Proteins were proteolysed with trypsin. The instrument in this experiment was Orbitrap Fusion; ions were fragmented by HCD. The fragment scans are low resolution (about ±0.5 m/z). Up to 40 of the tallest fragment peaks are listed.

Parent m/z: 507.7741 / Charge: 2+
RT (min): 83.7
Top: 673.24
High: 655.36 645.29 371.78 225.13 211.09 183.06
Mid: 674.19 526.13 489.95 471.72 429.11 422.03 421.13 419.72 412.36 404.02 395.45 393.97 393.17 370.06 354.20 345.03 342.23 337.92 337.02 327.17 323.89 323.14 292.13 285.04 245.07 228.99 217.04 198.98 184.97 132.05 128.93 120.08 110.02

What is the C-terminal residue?
That is leucine or isoleucine (L/I).

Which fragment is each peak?
132.05,y(1) +L
245.07,y(2) +L
342.23,y(3) +P
225.13,b(2) +SH
429.11,b(4) +FG
526.13,b(5) +P
673.24,b(6) +F
354.20,b(3)-H2O
645.29,a(6)
110.02,imm(H)
120.08,imm(F)
674.19,b(6) 13C

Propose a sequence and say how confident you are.
  SHFGPFPLL: very high

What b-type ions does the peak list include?
b2, b4, b5 and b6.

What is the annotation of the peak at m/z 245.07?
The ion observed at m/z 245.07 is y(2). It represents the last 2 residues (LL), charge 1+.

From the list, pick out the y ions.
y1, y2 and y3.